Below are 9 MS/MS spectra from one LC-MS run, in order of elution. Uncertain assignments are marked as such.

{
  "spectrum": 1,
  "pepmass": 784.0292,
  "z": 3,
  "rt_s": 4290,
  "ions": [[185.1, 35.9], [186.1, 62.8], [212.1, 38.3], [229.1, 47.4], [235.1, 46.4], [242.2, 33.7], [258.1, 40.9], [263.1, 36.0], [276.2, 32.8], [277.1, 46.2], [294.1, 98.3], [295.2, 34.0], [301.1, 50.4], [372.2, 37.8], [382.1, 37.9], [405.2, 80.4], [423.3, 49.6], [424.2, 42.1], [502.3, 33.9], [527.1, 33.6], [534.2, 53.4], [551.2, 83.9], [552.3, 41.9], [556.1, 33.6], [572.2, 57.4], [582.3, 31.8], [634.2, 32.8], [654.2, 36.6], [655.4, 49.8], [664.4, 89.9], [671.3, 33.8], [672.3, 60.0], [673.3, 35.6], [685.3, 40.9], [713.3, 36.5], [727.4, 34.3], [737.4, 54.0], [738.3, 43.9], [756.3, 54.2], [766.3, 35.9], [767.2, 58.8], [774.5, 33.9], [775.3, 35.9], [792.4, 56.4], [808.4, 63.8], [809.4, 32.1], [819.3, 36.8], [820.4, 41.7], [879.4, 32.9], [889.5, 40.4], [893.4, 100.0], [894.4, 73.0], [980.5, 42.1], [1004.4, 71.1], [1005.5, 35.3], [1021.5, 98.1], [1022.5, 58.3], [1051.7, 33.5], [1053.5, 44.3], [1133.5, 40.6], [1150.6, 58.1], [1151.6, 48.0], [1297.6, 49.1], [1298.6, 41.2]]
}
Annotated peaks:
m/z 186.1: b3
m/z 276.2: y2-H2O or y4++
m/z 294.1: y2
m/z 372.2: b5
m/z 423.3: y3
m/z 527.1: b11++
m/z 551.2: y4
m/z 664.4: y5
m/z 672.3: b8
m/z 766.3: y12++
m/z 792.4: y6
m/z 819.3: b9
m/z 889.5: y14++
m/z 893.4: y7
m/z 894.4: y7 M+1
m/z 1021.5: y8
m/z 1022.5: y8 M+1
m/z 1053.5: b11
m/z 1150.6: y9
m/z 1151.6: y9 M+1
m/z 1297.6: y10
m/z 1298.6: y10 M+1
Hits:
#1 AGGAN[Deamidated]SNVFSM[Oxidation]FEQTQIQEFK 0.70
#2 AGGANSN[Deamidated]VFSM[Oxidation]FEQTQIQEFK 0.15
#3 AGGANSNVFSM[Oxidation]FEQTQIQEFK isolated at M+1 0.05
Taxon: Homo sapiens; Neutral mass: 2349.066 Da

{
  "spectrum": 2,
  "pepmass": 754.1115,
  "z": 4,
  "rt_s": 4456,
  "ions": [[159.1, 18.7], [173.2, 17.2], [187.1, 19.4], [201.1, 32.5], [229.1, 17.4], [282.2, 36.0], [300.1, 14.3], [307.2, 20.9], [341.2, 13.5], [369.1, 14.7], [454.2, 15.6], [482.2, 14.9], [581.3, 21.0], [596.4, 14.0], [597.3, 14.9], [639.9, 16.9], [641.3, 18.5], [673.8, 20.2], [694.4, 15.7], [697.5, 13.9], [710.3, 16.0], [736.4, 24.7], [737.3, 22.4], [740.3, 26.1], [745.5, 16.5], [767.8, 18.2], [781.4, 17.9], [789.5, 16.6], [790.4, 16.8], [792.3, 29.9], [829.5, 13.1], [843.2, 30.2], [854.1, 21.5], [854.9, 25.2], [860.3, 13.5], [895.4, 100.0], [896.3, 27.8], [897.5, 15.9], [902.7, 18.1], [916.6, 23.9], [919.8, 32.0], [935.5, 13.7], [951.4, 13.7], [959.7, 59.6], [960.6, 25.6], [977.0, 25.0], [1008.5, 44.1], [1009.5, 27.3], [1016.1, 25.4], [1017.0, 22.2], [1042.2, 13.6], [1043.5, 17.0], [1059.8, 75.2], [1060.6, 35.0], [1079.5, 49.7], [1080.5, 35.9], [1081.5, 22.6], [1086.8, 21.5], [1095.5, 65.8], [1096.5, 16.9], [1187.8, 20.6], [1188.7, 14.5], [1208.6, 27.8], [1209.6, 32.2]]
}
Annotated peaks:
m/z 307.2: b2
m/z 454.2: b3
m/z 673.8: y11++
m/z 792.3: y21+++
m/z 959.7: y16++
m/z 1016.1: y17++
m/z 1059.8: y18++
m/z 1095.5: y19++
m/z 1187.8: y21++
m/z 1209.6: y10
Hits:
#1 [Formyl]-MFFGEGQASLSFSHLHKDDEGLYTLR 0.35
#2 none of these 0.65
Neutral mass: 3012.417 Da

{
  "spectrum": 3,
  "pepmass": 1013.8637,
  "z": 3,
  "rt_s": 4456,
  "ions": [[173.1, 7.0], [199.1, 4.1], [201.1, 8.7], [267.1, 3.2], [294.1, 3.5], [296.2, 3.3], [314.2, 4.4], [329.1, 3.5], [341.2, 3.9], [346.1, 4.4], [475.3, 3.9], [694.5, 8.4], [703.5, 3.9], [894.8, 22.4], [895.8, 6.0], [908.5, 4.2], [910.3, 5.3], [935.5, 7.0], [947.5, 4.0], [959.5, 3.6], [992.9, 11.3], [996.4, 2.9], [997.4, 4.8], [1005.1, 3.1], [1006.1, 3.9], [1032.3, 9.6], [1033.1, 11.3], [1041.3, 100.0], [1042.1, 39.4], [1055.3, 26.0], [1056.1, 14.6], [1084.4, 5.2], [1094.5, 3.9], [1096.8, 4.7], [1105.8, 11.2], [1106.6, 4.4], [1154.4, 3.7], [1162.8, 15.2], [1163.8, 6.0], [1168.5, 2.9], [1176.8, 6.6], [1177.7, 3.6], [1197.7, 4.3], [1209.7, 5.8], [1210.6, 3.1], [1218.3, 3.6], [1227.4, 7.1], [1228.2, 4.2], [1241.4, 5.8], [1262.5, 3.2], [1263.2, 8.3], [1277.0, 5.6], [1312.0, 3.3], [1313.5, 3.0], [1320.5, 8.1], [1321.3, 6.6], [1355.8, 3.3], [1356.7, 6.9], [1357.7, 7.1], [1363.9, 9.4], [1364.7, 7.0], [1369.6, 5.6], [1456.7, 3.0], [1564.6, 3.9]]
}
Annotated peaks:
m/z 173.1: a2
m/z 201.1: b2
m/z 296.2: b3-H2O
m/z 314.2: b3
m/z 694.5: y18+++
m/z 894.8: y15++
m/z 935.5: y8
m/z 959.5: b9
m/z 992.9: y17++
m/z 1032.3: y18-H2O++
m/z 1041.3: y18++
m/z 1105.8: y19++
m/z 1162.8: y20++
m/z 1227.4: y21++
m/z 1320.5: y23++
m/z 1363.9: y24++
Hits:
#1 SLLSS[Formyl]AENEPPVPLVSNWRPPQPINNR 0.30
#2 SLLS[Formyl]SAENEPPVPLVSNWRPPQPINNR 0.10
#3 none of these 0.60
Positional isomers that this scan does not fully resolve.
Neutral mass: 3038.569 Da

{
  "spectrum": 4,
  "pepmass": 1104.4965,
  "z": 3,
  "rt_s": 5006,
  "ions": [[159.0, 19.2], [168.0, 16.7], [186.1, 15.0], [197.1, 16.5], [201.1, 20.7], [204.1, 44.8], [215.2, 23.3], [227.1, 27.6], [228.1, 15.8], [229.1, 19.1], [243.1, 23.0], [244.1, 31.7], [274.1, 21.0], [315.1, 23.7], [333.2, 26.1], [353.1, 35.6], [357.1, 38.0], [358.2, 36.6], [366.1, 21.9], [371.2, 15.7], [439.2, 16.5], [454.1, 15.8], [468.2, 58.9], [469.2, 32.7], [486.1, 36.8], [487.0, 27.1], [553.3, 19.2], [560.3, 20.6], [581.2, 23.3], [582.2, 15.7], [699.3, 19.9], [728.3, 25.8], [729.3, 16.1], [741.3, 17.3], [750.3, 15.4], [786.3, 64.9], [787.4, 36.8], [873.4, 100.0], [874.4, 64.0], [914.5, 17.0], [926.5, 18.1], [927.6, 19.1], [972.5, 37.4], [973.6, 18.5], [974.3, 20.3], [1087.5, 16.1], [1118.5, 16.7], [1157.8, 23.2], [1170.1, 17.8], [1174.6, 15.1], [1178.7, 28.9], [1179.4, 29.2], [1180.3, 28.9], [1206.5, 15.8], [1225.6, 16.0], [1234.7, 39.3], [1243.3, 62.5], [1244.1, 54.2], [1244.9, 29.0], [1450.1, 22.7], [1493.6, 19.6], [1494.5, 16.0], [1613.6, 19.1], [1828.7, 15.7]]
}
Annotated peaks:
m/z 186.1: y2-H2O or b3++
m/z 204.1: y2
m/z 215.2: a2
m/z 243.1: b2
m/z 315.1: y3-H2O
m/z 333.2: y3
m/z 353.1: b3-H2O
m/z 371.2: b3
m/z 468.2: b4-H2O
m/z 486.1: b4
m/z 560.3: y5
m/z 581.2: b5-H2O
m/z 728.3: b6
m/z 786.3: y7
m/z 787.4: y7 M+1
m/z 873.4: y8
m/z 874.4: y8 M+1
m/z 972.5: y9
m/z 973.6: y9 M+1
m/z 1243.3: y20++
m/z 1493.6: y11
m/z 1494.5: y11 M+1
Hits:
#1 ELQDIEVPESYSGELEC[Glutathione]IVSPENIEGK 0.40
#2 none of these 0.60
Neutral mass: 3310.468 Da

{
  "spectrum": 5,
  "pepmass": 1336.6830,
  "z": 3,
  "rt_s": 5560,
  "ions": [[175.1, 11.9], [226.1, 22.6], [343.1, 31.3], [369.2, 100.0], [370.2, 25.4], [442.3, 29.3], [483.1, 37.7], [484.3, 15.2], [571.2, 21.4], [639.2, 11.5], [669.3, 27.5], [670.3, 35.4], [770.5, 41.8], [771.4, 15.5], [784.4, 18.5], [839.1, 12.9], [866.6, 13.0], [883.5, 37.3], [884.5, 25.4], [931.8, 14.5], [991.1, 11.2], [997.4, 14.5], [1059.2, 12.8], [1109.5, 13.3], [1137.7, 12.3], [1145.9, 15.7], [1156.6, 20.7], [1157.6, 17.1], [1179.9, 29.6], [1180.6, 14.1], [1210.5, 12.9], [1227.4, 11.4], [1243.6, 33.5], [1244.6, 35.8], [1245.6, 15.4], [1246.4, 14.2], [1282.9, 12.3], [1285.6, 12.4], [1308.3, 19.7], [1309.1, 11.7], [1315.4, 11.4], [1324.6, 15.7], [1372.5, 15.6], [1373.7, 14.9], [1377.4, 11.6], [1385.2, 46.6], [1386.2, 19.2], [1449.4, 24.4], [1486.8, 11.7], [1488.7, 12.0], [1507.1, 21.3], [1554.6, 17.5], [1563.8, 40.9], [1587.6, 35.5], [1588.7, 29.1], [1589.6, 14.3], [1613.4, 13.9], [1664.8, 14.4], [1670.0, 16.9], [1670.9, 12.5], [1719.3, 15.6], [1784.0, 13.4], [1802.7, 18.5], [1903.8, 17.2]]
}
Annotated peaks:
m/z 175.1: y1
m/z 226.1: b3-H2O
m/z 343.1: b4
m/z 369.2: y3
m/z 370.2: y3 M+1
m/z 442.3: b5
m/z 571.2: b6
m/z 669.3: b13++
m/z 670.3: y5 or b7
m/z 784.4: b8
m/z 883.5: b9
m/z 997.4: y8
m/z 1157.6: y9
m/z 1227.4: y10-NH3
m/z 1244.6: y10
m/z 1245.6: y10 M+1
m/z 1308.3: y23++
m/z 1385.2: y25++
m/z 1449.4: y26++
m/z 1507.1: y27++
m/z 1588.7: y13
m/z 1589.6: y13 M+1
m/z 1670.0: y30++ or b32++
m/z 1719.3: y31++
m/z 1784.0: y32++
m/z 1802.7: y15
m/z 1903.8: y16
Hits:
#1 ATAVVEVNVLDKPGPPAAFDITDVTNESC[Carbamidomethyl]LLTWN[Deamidated]PPR 0.65
#2 none of these 0.35
Neutral mass: 4007.027 Da

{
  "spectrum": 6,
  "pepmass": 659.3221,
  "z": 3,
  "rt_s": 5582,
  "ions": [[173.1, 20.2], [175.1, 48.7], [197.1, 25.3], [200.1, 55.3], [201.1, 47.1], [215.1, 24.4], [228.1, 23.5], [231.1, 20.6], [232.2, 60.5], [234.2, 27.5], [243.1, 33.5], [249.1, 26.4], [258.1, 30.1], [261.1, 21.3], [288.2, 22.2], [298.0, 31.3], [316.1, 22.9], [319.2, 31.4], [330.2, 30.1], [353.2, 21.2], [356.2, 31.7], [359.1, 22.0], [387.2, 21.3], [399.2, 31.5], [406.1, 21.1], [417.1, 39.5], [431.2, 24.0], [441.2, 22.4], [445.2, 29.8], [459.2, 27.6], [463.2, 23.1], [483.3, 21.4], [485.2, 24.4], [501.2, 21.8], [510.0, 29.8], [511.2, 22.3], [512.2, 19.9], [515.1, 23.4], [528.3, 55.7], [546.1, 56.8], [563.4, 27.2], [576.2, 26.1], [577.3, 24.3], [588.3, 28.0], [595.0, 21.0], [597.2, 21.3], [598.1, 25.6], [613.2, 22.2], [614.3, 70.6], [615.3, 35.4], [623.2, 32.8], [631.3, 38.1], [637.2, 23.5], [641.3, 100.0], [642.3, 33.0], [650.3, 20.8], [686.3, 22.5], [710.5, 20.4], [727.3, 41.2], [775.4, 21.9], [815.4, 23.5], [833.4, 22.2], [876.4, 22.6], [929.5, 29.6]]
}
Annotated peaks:
m/z 175.1: y1
m/z 200.1: a2
m/z 215.1: y2-NH3
m/z 228.1: b2
m/z 232.2: y2
m/z 319.2: y3
m/z 356.2: b3
m/z 406.1: y4
m/z 445.2: y5-H2O
m/z 463.2: y5
m/z 485.2: b4
m/z 563.4: b10-H2O++
m/z 576.2: y6
m/z 614.3: b5
m/z 615.3: b5 M+1
m/z 727.3: b6
m/z 815.4: y8-H2O
m/z 833.4: y8
m/z 929.5: b8
Hits:
#1 NLQEEISDLTEQLGSSGK[Formyl] 0.85
#2 none of these 0.15
Modified residues: formylation on K18; Explained intensity: 33%; Taxon: Homo sapiens; Neutral mass: 1974.944 Da

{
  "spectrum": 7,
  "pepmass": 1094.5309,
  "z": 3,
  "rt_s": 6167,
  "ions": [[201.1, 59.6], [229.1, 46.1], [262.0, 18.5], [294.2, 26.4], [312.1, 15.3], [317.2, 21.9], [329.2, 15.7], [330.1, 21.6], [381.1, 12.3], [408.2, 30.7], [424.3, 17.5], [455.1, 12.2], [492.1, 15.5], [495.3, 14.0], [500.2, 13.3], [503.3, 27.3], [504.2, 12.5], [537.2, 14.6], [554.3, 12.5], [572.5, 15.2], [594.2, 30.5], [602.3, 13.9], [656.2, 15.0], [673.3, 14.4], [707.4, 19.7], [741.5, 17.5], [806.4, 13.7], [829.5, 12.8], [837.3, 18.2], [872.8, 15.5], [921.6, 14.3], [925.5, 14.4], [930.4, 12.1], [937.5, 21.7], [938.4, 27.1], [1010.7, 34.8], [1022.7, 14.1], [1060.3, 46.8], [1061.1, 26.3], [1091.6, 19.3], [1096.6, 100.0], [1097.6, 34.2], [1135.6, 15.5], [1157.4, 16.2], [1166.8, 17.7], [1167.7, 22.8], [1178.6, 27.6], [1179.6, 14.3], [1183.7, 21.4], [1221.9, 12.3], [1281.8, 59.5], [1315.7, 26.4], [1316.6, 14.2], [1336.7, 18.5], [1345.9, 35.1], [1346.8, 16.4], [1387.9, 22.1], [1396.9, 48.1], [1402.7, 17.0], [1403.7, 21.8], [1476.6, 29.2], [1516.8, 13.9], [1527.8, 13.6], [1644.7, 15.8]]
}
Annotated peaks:
m/z 201.1: a2
m/z 229.1: b2
m/z 294.2: y2
m/z 312.1: b3-H2O
m/z 330.1: b3
m/z 408.2: y3
m/z 594.2: y4
m/z 707.4: y5
m/z 806.4: y6
m/z 872.8: y15++
m/z 921.6: y7
m/z 1010.7: y17++
m/z 1060.3: y18++
m/z 1091.6: y9
m/z 1166.8: y20++
m/z 1178.6: y10
m/z 1179.6: y10 M+1
m/z 1281.8: y22++
m/z 1315.7: y11
m/z 1316.6: y11 M+1
m/z 1345.9: y23++
m/z 1387.9: y24-H2O++
m/z 1396.9: y24++
m/z 1402.7: y12
m/z 1476.6: y25++
m/z 1644.7: y14
Hits:
#1 DLTC[Carbamidomethyl]TETQ[Deamidated]NVVFEVELSHSGIDVLWNFK 0.35
#2 DLTC[Carbamidomethyl]TETQN[Deamidated]VVFEVELSHSGIDVLWNFK 0.35
#3 none of these 0.30
Positional isomers that this scan does not fully resolve.
Neutral mass: 3280.571 Da

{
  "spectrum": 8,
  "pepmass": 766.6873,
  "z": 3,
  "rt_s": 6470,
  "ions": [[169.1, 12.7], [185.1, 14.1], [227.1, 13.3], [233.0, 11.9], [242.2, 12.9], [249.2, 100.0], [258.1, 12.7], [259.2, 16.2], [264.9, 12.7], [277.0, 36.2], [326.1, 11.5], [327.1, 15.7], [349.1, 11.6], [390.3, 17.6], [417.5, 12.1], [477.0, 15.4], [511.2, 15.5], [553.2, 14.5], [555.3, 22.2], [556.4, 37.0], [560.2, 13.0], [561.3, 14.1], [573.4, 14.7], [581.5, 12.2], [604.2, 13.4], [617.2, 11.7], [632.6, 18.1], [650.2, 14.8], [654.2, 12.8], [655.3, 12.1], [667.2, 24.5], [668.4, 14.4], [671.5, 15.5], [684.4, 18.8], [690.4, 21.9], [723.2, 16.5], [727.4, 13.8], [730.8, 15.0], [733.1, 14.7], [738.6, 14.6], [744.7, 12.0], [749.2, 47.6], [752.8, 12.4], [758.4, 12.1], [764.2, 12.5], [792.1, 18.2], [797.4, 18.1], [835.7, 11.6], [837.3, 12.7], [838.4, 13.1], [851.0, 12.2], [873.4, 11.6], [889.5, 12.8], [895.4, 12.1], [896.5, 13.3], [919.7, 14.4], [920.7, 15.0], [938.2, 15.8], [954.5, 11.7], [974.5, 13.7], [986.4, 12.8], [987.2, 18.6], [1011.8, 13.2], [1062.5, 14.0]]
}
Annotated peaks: no ion series assigned
Hits: unidentified
Neutral mass: 2297.040 Da

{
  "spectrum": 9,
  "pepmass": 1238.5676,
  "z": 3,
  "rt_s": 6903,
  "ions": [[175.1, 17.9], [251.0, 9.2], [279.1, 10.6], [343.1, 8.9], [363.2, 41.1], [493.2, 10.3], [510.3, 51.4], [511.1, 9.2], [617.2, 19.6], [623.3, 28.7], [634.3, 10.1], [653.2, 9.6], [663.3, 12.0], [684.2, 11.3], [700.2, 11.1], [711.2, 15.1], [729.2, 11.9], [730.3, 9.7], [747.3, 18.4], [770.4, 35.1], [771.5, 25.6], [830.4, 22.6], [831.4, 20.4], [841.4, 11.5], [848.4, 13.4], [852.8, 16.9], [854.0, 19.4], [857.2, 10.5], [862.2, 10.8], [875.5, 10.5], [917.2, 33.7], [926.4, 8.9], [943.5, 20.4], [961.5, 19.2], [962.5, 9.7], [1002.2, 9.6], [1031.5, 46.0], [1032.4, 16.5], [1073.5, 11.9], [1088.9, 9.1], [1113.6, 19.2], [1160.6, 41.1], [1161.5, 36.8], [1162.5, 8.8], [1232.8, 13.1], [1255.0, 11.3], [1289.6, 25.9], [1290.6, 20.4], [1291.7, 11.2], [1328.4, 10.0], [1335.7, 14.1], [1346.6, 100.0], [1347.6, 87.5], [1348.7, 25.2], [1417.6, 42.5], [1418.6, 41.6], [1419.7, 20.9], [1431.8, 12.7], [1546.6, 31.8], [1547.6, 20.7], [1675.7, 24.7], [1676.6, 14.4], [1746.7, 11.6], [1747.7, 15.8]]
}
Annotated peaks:
m/z 175.1: y1
m/z 279.1: b2
m/z 363.2: y3
m/z 493.2: y4-NH3
m/z 510.3: y4
m/z 511.1: y4 M+1
m/z 617.2: b6-NH3
m/z 623.3: y5
m/z 634.3: b6
m/z 747.3: b7
m/z 770.4: y6
m/z 830.4: b8-H2O
m/z 848.4: b8
m/z 854.0: b17++
m/z 943.5: b9-H2O
m/z 961.5: b9
m/z 962.5: b9 M+1
m/z 1031.5: y8
m/z 1032.4: y8 M+1
m/z 1160.6: y9
m/z 1161.5: y9 M+1
m/z 1289.6: y10
m/z 1290.6: y10 M+1
m/z 1346.6: y11
m/z 1347.6: y11 M+1
m/z 1417.6: y12
m/z 1418.6: y12 M+1
m/z 1546.6: y13
m/z 1547.6: y13 M+1
m/z 1675.7: y14 or b31++
m/z 1746.7: y15
Hits:
#1 FMLNGALTIGTMDGANVEMAEEAGEENFFIFGMR isolated at M+1 0.85
#2 none of these 0.15
Modified residues: none; Explained intensity: 67%; Neutral mass: 3712.681 Da (M+1 peak)

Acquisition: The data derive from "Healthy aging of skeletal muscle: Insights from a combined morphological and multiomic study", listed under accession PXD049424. The sample was sourced from Homo sapiens. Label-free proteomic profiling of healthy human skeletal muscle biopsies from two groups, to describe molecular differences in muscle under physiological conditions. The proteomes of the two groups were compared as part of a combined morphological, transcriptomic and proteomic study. Sample conditions: material: skeletal muscle biopsy; clinical group: healthy (no neuromuscular disorder); extract: whole tissue protein lysate, tryptic digest. Digestion protease: trypsin. The mass spectrometer used was Orbitrap Fusion Lumos, with HCD as the fragmentation method. Fragments were measured at unit resolution, so match them within 0.5 m/z.